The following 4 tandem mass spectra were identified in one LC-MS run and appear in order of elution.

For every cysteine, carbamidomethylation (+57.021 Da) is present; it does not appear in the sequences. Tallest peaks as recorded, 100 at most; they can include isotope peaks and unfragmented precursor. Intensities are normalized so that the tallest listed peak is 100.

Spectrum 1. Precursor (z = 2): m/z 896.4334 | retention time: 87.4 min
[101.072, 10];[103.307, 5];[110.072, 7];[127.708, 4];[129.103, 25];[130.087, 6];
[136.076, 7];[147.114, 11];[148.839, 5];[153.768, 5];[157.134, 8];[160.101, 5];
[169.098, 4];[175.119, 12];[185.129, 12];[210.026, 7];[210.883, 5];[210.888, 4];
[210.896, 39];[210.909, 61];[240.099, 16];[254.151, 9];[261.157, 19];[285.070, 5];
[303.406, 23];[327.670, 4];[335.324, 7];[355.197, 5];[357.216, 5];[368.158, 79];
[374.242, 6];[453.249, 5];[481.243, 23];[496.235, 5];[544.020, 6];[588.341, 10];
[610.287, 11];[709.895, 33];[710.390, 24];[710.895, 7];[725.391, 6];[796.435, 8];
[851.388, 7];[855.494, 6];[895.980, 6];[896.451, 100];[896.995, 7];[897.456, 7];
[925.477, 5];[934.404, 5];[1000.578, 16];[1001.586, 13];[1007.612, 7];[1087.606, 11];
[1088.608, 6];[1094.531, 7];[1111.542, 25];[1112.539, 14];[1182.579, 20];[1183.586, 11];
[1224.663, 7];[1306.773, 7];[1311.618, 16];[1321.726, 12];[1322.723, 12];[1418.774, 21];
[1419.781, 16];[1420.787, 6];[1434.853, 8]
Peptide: [-17.0265]-QQQLEAGEEAHDVLNK
ID confidence: 99%
Matched intensity: 36%; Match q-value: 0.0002; Observed mass: 1790.852 Da; Residues the ladder does not order: Q1-Q2, G7-E8, D12-V13
What each peak is: 101.072 (imm(Q)) | 110.072 (imm(H)) | 129.103 (y1-H2O) | 130.087 (y1-NH3) | 147.114 (y1) | 240.099 (b2) | 261.157 (y2) | 357.216 (y3-NH3) | 368.158 (b3) | 374.242 (y3) | 453.249 (a4) | 481.243 (b4) | 588.341 (y5) | 610.287 (b5) | 725.391 (y6) | 796.435 (y7) | 925.477 (y8) | 1111.542 (y10) | 1112.539 (y10 M+1) | 1182.579 (y11) | 1183.586 (y11 M+1) | 1311.618 (y12)

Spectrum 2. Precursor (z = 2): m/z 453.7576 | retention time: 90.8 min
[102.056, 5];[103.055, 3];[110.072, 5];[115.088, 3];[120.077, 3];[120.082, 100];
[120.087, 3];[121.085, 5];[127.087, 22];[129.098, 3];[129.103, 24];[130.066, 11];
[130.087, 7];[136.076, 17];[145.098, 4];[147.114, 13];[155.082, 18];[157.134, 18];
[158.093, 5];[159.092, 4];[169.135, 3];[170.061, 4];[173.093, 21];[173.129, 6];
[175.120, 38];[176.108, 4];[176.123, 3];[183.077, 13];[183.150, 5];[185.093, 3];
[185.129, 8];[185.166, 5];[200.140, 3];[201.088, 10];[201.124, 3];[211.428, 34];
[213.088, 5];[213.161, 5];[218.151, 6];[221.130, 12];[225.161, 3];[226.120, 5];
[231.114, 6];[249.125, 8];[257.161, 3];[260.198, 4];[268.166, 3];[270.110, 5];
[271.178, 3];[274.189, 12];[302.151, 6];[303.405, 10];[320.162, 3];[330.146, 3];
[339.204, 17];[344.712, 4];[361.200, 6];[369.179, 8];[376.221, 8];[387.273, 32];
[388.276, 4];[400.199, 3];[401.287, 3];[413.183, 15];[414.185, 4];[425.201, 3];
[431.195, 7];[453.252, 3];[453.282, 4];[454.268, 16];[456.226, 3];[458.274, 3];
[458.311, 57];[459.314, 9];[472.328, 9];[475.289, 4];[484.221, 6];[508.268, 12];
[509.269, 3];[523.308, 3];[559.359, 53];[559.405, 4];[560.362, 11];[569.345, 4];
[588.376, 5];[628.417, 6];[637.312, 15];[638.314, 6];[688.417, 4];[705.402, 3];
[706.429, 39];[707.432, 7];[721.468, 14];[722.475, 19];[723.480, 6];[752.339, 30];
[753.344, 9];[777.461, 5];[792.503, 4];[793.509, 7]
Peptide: EAFTALVR
ID confidence: 99%
Matched intensity: 50%; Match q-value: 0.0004; Observed mass: 905.501 Da; Residues the ladder does not order: none
What each peak is: 102.056 (a1) | 120.082 (imm(F)) | 121.085 (imm(F) M+1) | 157.134 (internal-AL-CO) | 158.093 (y1-NH3) | 173.093 (a2) | 175.120 (y1) | 176.123 (y1 M+1) | 183.077 (b2-H2O) | 185.129 (internal-AL) | 185.166 (internal-LV-CO) | 201.088 (b2) | 213.161 (internal-LV) | 221.130 (internal-FT-CO) | 231.114 (internal-FT-H2O) | 249.125 (internal-FT) | 257.161 (y2-NH3) | 271.178 (y5-H2O 2+) | 274.189 (y2) | 320.162 (a3) | 330.146 (b3-H2O) | 344.712 (y6-H2O 2+) | 387.273 (y3) | 388.276 (y3 M+1) | 431.195 (b4-H2O) | 458.311 (y4) | 459.314 (y4 M+1) | 559.359 (y5) | 560.362 (y5 M+1) | 688.417 (y6-H2O) | 706.429 (y6) | 707.432 (y6 M+1) | 777.461 (y7)
Likely interfering peptide: GPDEFWR, charge 2, m/z 453.71; its peaks: 155.082 (b2) | 270.110 (b3) | 361.200 (y2) | 508.268 (y3) | 637.312 (y4) | 752.339 (y5)

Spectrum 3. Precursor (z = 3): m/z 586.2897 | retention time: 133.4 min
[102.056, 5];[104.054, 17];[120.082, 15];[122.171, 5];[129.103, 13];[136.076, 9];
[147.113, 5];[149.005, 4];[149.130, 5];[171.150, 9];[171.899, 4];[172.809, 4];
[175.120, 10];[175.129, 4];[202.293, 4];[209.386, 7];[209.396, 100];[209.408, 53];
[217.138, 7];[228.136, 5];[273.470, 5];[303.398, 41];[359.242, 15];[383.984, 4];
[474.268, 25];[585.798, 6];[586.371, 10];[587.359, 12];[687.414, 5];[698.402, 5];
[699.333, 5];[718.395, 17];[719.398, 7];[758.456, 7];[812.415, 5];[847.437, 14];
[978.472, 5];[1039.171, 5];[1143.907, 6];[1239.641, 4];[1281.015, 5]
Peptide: YKNLEMMEMIDALR
ID confidence: 90%
Matched intensity: 25%; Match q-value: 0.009; Observed mass: 1755.847 Da; Residues the ladder does not order: Y1-M6, M9-I10, A12-L13
What each peak is: 102.056 (imm(E)) | 104.054 (imm(M)) | 136.076 (imm(Y)) | 175.120 (y1) | 359.242 (y3) | 474.268 (y4) | 718.395 (y6) | 719.398 (y6 M+1) | 847.437 (y7) | 978.472 (y8)

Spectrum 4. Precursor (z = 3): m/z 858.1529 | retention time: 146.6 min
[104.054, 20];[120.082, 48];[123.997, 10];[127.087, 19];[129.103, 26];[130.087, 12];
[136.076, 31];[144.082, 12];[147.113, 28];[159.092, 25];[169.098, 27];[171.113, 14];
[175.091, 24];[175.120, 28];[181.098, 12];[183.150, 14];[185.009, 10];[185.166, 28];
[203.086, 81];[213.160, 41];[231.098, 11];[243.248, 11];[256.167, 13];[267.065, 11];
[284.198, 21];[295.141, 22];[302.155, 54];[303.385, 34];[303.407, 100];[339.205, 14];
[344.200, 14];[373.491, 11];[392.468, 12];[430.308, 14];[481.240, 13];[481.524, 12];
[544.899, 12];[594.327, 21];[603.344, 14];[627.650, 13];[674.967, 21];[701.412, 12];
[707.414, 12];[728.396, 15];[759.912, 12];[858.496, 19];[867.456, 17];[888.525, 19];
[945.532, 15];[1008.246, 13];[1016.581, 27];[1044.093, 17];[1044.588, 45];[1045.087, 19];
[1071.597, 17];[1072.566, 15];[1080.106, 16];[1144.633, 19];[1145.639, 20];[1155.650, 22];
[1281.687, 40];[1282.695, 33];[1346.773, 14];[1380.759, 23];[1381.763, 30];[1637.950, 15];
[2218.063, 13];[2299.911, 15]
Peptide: AMVLAPTNPALIVHQAIMVLQWR
ID confidence: 90%
Matched intensity: 36%; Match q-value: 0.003; Observed mass: 2571.437 Da; Residues the ladder does not order: A1-M2, L4-A5, P6-I12, I17-M18, V19-W22
What each peak is: 104.054 (imm(M)) | 159.092 (imm(W)) | 175.091 (a2) | 175.120 (y1) | 203.086 (b2) | 284.198 (internal-VLA) | 302.155 (b3) | 344.200 (internal-MVL) | 481.240 (internal-PTNPA) | 594.327 (internal-PTNPAL) | 701.412 (y5) | 945.532 (y7) | 1016.581 (y8) | 1044.093 (y18 2+) | 1144.633 (y9) | 1145.639 (y9 M+1) | 1281.687 (y10) | 1282.695 (y10 M+1) | 1380.759 (y11) | 1381.763 (y11 M+1)

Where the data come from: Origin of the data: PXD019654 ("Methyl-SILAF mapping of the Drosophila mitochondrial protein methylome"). The origin of the sample is Drosophila melanogaster. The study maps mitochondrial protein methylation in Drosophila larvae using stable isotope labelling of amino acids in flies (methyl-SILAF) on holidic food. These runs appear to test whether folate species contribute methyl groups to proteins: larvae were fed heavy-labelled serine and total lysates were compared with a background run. Protease used: trypsin. Peptides were fragmented with HCD.